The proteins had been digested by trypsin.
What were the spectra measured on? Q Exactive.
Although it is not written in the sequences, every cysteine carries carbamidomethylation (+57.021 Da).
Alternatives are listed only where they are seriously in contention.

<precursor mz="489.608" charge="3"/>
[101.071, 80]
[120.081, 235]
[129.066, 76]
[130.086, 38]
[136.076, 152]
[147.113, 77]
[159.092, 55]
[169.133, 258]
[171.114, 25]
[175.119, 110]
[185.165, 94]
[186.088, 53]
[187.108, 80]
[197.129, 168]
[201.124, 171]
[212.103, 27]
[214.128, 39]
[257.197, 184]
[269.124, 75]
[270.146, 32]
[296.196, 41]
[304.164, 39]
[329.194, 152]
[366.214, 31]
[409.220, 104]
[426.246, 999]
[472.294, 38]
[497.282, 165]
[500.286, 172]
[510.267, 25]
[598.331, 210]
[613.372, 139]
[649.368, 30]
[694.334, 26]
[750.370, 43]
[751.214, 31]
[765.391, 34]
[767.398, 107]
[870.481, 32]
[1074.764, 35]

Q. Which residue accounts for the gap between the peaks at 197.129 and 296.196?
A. The gap comes to 99.067. The residue that fits is valine (V), residue mass 99.068.

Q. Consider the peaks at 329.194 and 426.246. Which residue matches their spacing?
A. Spacing 97.052 -> proline (P), residue mass 97.053.

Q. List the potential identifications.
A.
- PVVGFIAGQTAPPGR, probability 99%

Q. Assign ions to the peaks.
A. y4 (426.25) | a2 (169.13) | imm F (120.08) | y6 (598.33) | b5 (500.29) | b2 (197.13) | y5 (497.28) | y3 (329.19) | b6 (613.37) | y1 (175.12) | y4-17 (409.22) | imm Q (101.07) | internal-AG (129.07) | internal-GQ (186.09) | b3 (296.20) | y2-18 (214.13) | internal-VGF (304.16) | a5 (472.29) | y8-18 (765.39) | internal-TAP (270.15)

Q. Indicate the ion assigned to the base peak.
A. m/z 426.246 is y4: the last 4 residues (PPGR), charge 1+.

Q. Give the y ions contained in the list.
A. y1, y3, y4, y5 and y6.